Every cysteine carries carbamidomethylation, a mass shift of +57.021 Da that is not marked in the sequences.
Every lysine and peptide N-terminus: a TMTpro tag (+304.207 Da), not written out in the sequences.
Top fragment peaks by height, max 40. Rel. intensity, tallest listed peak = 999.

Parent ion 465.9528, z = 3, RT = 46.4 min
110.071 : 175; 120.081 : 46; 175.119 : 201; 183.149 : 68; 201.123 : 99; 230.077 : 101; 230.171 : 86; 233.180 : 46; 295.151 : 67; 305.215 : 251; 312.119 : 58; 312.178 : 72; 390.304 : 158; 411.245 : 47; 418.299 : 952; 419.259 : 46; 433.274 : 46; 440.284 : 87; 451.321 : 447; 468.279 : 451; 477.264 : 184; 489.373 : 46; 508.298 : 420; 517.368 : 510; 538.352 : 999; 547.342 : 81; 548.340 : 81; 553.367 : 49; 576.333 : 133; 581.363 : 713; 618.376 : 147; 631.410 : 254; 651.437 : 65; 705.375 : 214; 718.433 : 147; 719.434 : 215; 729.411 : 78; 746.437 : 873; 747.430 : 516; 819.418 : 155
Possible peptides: {"YIPPIPVHR": "confident"}
Intensity explained: 29%; Bond coverage: 7 of 8; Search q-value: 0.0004; Residues the ladder does not order: P4-I5
Matched peaks:
* 175.119 = y1 +R
* 312.178 = y2 +H
* 411.245 = y3 +V
* 508.298 = y4 +P
* 718.433 = y6 +PI
* 468.279 = b1 +Y
* 581.363 = b2 +I
* 295.151 = y2-NH3
* 440.284 = a1
* 553.367 = a2
* 110.071 = imm. H
* 305.215 = tag ion

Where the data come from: Sample: Homo sapiens. Sample details: material: cells. The proteins had been digested by trypsin. Note that fragmentation was by HCD.